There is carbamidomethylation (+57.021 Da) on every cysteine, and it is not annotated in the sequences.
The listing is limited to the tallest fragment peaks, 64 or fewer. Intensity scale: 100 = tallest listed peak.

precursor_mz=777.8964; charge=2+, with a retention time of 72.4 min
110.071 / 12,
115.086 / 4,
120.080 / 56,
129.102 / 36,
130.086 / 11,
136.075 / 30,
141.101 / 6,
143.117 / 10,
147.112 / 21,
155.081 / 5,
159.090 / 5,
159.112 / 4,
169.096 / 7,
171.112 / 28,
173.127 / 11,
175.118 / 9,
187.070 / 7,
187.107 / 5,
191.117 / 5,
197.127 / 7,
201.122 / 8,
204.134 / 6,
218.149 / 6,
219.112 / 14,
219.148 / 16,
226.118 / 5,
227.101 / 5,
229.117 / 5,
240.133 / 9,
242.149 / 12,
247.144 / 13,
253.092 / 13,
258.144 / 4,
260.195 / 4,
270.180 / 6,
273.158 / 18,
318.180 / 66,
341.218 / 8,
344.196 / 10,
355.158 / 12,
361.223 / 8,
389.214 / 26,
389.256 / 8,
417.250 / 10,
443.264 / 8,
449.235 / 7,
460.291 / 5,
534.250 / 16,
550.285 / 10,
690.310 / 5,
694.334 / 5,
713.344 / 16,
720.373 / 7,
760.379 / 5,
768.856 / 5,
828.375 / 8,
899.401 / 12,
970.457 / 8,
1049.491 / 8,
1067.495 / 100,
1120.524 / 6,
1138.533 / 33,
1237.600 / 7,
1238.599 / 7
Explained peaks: 147.112 = y1, 204.134 = y2, 449.235 = y5, 550.285 = y6, 713.344 = y7, 828.375 = y8, 899.401 = y9, 970.457 = y10, 1067.495 = y11, 534.250 = y11++, 1138.533 = y12, 1237.600 = y13, 171.112 = b2, 318.180 = b3, 417.250 = b4, 129.102 = y1-H2O, 130.086 = y1-NH3, 187.107 = y2-NH3, 273.158 = y3-H2O, 1049.491 = y11-H2O, 1120.524 = y12-H2O, 143.117 = a2, 389.256 = a4, 141.101 = int(AP-CO), 169.096 = int(AP), 187.070 = int(AD), 191.117 = int(AF-CO), 219.112 = int(AF), 219.148 = int(FV-CO), 240.133 = int(APA), 247.144 = int(FV), 355.158 = int(PAAD), 120.080 = imm F, 136.075 = imm Y, 1238.599 = y13 isotope
What it could be: {"VAFVAPAADYTASSGK": "confident, 99%"}
Precursor error: +3.6 ppm | Intensity explained: 74% | Backbone bonds with an ion: 12 of 15 | Residues the ladder does not order: V1-A2, A12-S14

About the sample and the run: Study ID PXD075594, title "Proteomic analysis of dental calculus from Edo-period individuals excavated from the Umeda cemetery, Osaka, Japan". The sample: organism: Homo sapiens; material: dental calculus (archaeological). The digesting enzyme was trypsin. Instrument = Q Exactive Plus; fragmentation = HCD.